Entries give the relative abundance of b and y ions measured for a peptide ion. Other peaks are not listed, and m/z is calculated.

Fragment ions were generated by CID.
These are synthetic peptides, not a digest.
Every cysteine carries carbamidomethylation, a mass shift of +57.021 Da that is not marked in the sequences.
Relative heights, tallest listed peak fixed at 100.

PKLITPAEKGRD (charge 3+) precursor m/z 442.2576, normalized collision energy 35
226.1550	16.0 = b_2,
226.6652	6.0 = b_4^2,
238.1348	2.0 = y_4^2,
277.1891	1.0 = b_5^2,
302.6561	1.0 = y_5^2,
338.1747	2.0 = y_6^2,
339.2391	7.0 = b_3,
347.1674	9.0 = y_3,
361.2340	2.0 = b_7^2,
386.7010	29.0 = y_7^2,
425.7553	4.0 = b_8^2,
437.2249	4.0 = y_8^2,
452.3231	4.0 = b_4,
475.2623	5.0 = y_4,
493.7669	26.0 = y_9^2,
550.3090	100.0 = y_10^2,
553.3708	5.0 = b_5,
596.3641	2.0 = b_11^2,
604.3049	11.0 = y_5,
614.3564	29.0 = y_11^2,
675.3420	2.0 = y_6,
772.3948	10.0 = y_7,
850.5033	2.0 = b_8,
873.4424	2.0 = y_8

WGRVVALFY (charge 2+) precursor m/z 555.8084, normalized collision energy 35
182.0812	13.0 = y_1,
244.1080	2.0 = b_2,
329.1496	56.0 = y_2,
391.7372	5.0 = b_7^2,
400.2092	2.0 = b_3,
442.2336	10.0 = y_3,
465.2714	95.0 = b_8^2,
499.2776	6.0 = b_4,
513.2708	7.0 = y_4,
598.3460	17.0 = b_5,
669.3831	18.0 = b_6,
711.4076	1.0 = y_6,
782.4672	100.0 = b_7,
867.5087	5.0 = y_7,
929.5356	55.0 = b_8

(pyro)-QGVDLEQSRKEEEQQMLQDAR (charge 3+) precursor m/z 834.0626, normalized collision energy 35
246.1561	11.0 = y_2,
361.1830	1.0 = y_3,
383.1561	9.0 = b_4,
489.2416	3.0 = y_4,
496.2402	4.0 = b_5,
602.3256	8.0 = y_5,
625.2828	2.0 = b_6,
627.3097	3.0 = b_11^2,
691.8309	4.0 = b_12^2,
733.3661	11.0 = y_6,
752.8566	1.0 = y_12^2,
753.3414	1.0 = b_7,
756.3522	5.0 = b_13^2,
820.3815	3.0 = b_14^2,
861.4247	6.0 = y_7,
874.4232	5.0 = y_14^2,
884.4108	4.0 = b_15^2,
938.4525	11.0 = y_15^2,
949.9311	2.0 = b_16^2,
989.4833	6.0 = y_8,
996.4745	5.0 = b_9,
1002.9738	9.0 = y_16^2,
1006.4731	4.0 = b_17^2,
1059.5159	2.0 = y_17^2,
1070.5024	1.0 = b_18^2,
1117.0293	1.0 = y_18^2,
1118.5259	6.0 = y_9,
1124.5695	3.0 = b_10,
1128.0159	100.0 = b_19^2,
1163.5344	1.0 = b_20^2,
1247.5685	3.0 = y_10,
1253.6121	1.0 = b_11,
1382.6547	1.0 = b_12,
1511.6973	1.0 = b_13

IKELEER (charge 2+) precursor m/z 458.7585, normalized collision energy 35
175.1190	5.0 = y_1,
242.1863	16.0 = b_2,
304.1616	8.0 = y_2,
371.2289	10.0 = b_3,
402.2165	39.0 = y_6^2,
433.2041	8.0 = y_3,
484.3130	2.0 = b_4,
546.2882	22.0 = y_4,
613.3555	5.0 = b_5,
675.3308	100.0 = y_5,
742.3981	6.0 = b_6,
803.4258	3.0 = y_6

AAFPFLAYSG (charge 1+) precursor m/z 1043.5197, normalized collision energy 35
387.2027	2.0 = b_4,
510.2558	2.0 = y_5,
534.2711	3.0 = b_5,
647.3552	26.0 = b_6,
718.3923	48.0 = b_7,
754.3770	49.0 = y_7,
881.4556	100.0 = b_8,
901.4454	23.0 = y_8,
968.4876	62.0 = b_9

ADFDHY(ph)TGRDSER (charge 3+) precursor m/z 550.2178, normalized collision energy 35
175.1190	8.1 = y_1,
187.0713	5.4 = b_2,
331.6645	2.7 = y_5^2,
334.1397	5.4 = b_3,
360.1752	5.4 = y_6^2,
391.1936	16.2 = y_3,
410.6990	13.5 = y_7^2,
449.1667	8.1 = b_4,
494.1658	2.7 = b_8^2,
506.2205	13.5 = y_4,
532.2139	59.4 = y_8^2,
572.2164	10.8 = b_9^2,
586.2256	8.1 = b_5,
600.7433	100.0 = y_9^2,
629.7299	21.6 = b_10^2,
658.2568	59.4 = y_10^2,
673.2459	2.7 = b_11^2,
731.7910	67.5 = y_11^2,
737.7672	27.0 = b_12^2,
789.3044	10.8 = y_12^2,
829.2552	5.4 = b_6

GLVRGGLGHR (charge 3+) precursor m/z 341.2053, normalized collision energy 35
156.5926	2.0 = y_2^2,
171.1128	8.0 = b_2,
175.1190	2.0 = y_1,
185.1033	5.0 = y_3^2,
242.1555	1.0 = b_5^2,
270.1812	2.0 = b_3,
312.1779	3.0 = y_2,
327.2083	2.0 = b_7^2,
369.1993	14.0 = y_3,
376.7173	10.0 = y_7^2,
424.2485	1.0 = b_9^2,
426.2823	100.0 = b_4,
482.2834	2.0 = y_4,
483.3038	1.0 = b_5,
540.3253	4.0 = b_6,
653.4093	2.0 = b_7

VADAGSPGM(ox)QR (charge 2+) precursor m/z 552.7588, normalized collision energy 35
171.1128	5.0 = b_2,
286.1397	18.0 = b_3,
303.1775	5.0 = y_2,
357.1768	14.0 = b_4,
374.6740	3.0 = y_7^2,
410.1925	2.0 = y_8^2,
414.1983	13.0 = b_5,
450.2129	3.0 = y_3,
467.7060	18.0 = y_9^2,
501.2303	39.0 = b_6,
503.2245	7.0 = y_10^2,
507.2344	3.0 = y_4,
604.2872	100.0 = y_5,
655.3046	1.0 = b_8,
691.3192	19.0 = y_6,
748.3406	44.0 = y_7,
802.3400	3.0 = b_9,
819.3777	13.0 = y_8,
930.3986	2.0 = b_10,
934.4047	14.0 = y_9

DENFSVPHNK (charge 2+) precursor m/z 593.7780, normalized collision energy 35
245.0768	11.0 = b_2,
261.1557	8.0 = y_2,
341.1876	3.0 = y_6^2,
359.1198	11.0 = b_3,
398.2146	8.0 = y_3,
463.7038	3.0 = b_8^2,
471.7432	16.0 = y_8^2,
495.2674	100.0 = y_4,
506.1881	16.0 = b_4,
520.7252	3.0 = b_9^2,
536.2645	12.0 = y_9^2,
681.3679	35.0 = y_6,
692.2886	7.0 = b_6,
789.3414	2.0 = b_7,
828.4363	10.0 = y_7,
926.4003	11.0 = b_8,
942.4792	16.0 = y_8,
1040.4432	14.0 = b_9

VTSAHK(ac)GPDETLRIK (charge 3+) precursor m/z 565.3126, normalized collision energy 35
201.1234	6.0 = b_2,
260.1969	1.0 = y_2,
315.7185	2.0 = y_5^2,
359.1925	1.0 = b_4,
380.2398	7.0 = y_6^2,
416.2980	2.0 = y_3,
468.2327	3.0 = b_9^2,
486.2797	5.0 = y_8^2,
496.2514	2.0 = b_5,
514.7904	10.0 = y_9^2,
529.3820	7.0 = y_4,
532.7540	23.0 = b_10^2,
599.8431	10.0 = y_10^2,
630.4297	6.0 = y_5,
639.8199	1.0 = b_12^2,
666.3569	3.0 = b_6,
668.3726	17.0 = y_11^2,
703.8912	10.0 = y_12^2,
717.8704	5.0 = b_13^2,
723.3784	3.0 = b_7,
747.4072	100.0 = y_13^2,
759.4723	7.0 = y_6,
774.4125	7.0 = b_14^2,
797.9310	35.0 = y_14^2,
874.4993	1.0 = y_7,
935.4581	4.0 = b_9,
1028.5735	2.0 = y_9

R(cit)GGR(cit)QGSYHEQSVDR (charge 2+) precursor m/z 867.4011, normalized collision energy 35
290.1459	3.0 = y_2,
351.1699	6.0 = b_7^2,
389.2143	1.0 = y_3,
476.2463	4.0 = y_4,
517.2385	1.0 = y_8^2,
557.2791	2.0 = b_5,
604.3049	9.0 = y_5,
614.3005	1.0 = b_6,
653.2946	5.0 = y_11^2,
731.8371	3.0 = y_12^2,
733.3475	7.0 = y_6,
760.3478	8.0 = y_13^2,
788.8586	100.0 = y_14^2,
1001.4548	2.0 = b_9,
1033.4697	11.0 = y_8,
1120.5018	5.0 = y_9,
1130.4973	3.0 = b_10,
1177.5232	12.0 = y_10,
1305.5818	23.0 = y_11

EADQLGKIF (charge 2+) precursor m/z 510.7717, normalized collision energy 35
166.0863	68.4 = y_1,
201.0870	3.2 = b_2,
232.6470	2.1 = y_4^2,
279.1703	32.6 = y_2,
316.1139	3.2 = b_3,
353.2183	4.2 = y_6^2,
371.6901	1.1 = b_7^2,
407.2653	11.6 = y_3,
410.7318	7.4 = y_7^2,
428.2322	27.4 = b_8^2,
444.1725	9.5 = b_4,
446.2504	5.3 = y_8^2,
464.2867	88.4 = y_4,
557.2566	20.0 = b_5,
577.3708	24.2 = y_5,
614.2780	5.3 = b_6,
705.4294	4.2 = y_6,
742.3730	33.7 = b_7,
820.4564	13.7 = y_7,
855.4570	100.0 = b_8,
891.4935	2.1 = y_8